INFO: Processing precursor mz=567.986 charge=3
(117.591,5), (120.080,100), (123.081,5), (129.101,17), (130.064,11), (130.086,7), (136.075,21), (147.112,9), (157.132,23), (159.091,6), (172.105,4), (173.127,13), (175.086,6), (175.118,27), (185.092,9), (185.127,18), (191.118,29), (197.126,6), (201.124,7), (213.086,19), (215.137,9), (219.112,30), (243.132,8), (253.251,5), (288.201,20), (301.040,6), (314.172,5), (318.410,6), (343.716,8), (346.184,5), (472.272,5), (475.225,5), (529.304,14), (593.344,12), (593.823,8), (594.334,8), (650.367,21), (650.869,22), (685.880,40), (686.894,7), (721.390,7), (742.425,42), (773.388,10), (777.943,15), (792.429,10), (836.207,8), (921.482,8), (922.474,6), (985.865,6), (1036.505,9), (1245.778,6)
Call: FALALELEELRELR
P(correct): 0.99
Mods: none | Molecular formula: C77H128N20O23 | Theoretical neutral mass: 1700.9461 Da | Backbone bonds with an ion: 9 of 13 | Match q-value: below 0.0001 | From protein: Uncharacterized protein (NITMOv2_3138, A0A0K2GG02) | Organism: Nitrospira moscoviensis
Peaks accounted for:
120.08  imm. F
742.43  y_12++
685.88  y_11++
219.11  b_2
191.12  a_2
175.12  y_1
157.13  AL-CO internal
650.87  y_10++ M+1
650.37  y_10++
288.20  y_2
185.13  AL internal
777.94  y_13++
529.30  y_8++
215.14  LE-CO internal
593.82  y_9++
243.13  LE internal
343.72  y_5++
314.17  ALE internal

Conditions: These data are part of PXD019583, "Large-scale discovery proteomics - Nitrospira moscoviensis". The material is from Nitrospira moscoviensis. Digestion was done with trypsin. The data come from Q Exactive.